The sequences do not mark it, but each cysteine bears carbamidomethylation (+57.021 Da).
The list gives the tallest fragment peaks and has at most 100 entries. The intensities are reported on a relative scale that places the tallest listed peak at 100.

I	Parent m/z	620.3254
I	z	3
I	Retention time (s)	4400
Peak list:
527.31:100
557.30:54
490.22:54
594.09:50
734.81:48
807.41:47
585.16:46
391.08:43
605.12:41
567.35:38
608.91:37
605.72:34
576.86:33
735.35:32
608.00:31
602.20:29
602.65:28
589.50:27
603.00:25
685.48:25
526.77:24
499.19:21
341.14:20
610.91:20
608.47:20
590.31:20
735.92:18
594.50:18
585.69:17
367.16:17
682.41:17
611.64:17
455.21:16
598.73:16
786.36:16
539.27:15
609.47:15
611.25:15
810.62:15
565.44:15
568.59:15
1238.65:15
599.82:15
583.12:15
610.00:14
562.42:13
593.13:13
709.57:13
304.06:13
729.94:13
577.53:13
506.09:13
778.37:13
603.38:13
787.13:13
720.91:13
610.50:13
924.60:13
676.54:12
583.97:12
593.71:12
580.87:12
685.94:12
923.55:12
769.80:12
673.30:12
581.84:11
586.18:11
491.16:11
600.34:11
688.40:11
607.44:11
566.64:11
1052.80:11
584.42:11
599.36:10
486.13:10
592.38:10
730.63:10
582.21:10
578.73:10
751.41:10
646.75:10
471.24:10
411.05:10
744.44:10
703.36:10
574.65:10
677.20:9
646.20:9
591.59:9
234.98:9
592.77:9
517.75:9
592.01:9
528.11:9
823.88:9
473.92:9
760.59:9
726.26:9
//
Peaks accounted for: [(304.06, "y2"), (391.08, "y3"), (490.22, "y4"), (807.41, "y7"), (589.50, "y10^2"), (646.75, "y11^2"), (703.36, "y12^2"), (823.88, "y14^2"), (341.14, "b3"), (567.35, "b5"), (682.41, "b6"), (923.55, "b8"), (526.77, "b9^2"), (1238.65, "b11"), (685.48, "b12^2"), (734.81, "b13^2"), (778.37, "b14^2"), (491.16, "y4+i")]
Likeliest peptide: VLQILDQLEGEMVSER
ID confidence: 0.99
Next best: -
Mods: none
Chemical formula: C79H135N21O28S
Intensity explained: 24%
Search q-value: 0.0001
Protein match: SH3 domain-containing protein 2 (SH3P2, Q8VWF1)
Protein's organism: Arabidopsis thaliana
Residues the ladder does not order: V1-L2, Q7-L8, G10-E11, E15-R16

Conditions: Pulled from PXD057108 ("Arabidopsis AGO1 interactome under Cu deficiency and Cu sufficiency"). The sample comes from Arabidopsis thaliana. Recorded for this sample: strain: Col-0; material: seedlings; time: 12 days growth; extract: Strep-Tactin affinity purification of TST-AGO1 complexes. Protein digestion was performed with trypsin. Instrument: Orbitrap Fusion; fragmentation: CID. MS2 resolution: low (0.5 m/z tolerance).